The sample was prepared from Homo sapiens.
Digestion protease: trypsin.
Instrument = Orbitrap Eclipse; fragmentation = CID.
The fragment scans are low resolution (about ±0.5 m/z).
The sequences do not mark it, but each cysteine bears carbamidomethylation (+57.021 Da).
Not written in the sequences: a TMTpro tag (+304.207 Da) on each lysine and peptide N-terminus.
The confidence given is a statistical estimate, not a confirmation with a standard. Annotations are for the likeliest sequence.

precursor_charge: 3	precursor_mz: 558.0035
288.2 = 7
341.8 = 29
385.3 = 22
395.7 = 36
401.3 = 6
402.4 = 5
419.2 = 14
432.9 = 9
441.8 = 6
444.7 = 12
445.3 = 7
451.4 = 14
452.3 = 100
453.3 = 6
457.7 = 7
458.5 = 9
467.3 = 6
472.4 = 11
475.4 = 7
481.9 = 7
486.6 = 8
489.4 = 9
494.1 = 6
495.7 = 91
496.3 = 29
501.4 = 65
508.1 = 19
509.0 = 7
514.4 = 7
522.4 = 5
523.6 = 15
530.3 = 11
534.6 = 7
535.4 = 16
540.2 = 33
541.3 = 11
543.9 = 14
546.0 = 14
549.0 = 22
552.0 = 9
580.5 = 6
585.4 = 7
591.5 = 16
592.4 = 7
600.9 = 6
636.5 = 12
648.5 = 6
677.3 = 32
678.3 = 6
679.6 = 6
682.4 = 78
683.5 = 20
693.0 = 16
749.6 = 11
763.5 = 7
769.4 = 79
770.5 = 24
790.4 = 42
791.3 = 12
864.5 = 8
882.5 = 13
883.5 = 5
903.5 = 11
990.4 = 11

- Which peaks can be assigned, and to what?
  288.2 -> y2, 401.3 -> y3, 472.4 -> y4, 585.4 -> y5, 682.4 -> y6, 341.8 -> y6++, 769.4 -> y7, 385.3 -> y7++, 882.5 -> y8, 441.8 -> y8++, 591.5 -> y11++, 677.3 -> b4, 790.4 -> b5, 395.7 -> b5++, 903.5 -> b6, 452.3 -> b6++, 990.4 -> b7, 495.7 -> b7++, 600.9 -> b9++, 636.5 -> b10++, 693.0 -> b11++, 749.6 -> b12++, 864.5 -> y8-H2O, 432.9 -> y8-H2O++, 489.4 -> y9-H2O++, 535.4 -> b8-H2O++, 552.0 -> parent-H2O+++, 678.3 -> b4 isotope, 683.5 -> y6 isotope, 770.5 -> y7 isotope, 791.3 -> b5 isotope, 883.5 -> y8 isotope

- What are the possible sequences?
  DAADLLSPLALLR
Assignment confidence: 99%
Alternative assignments: none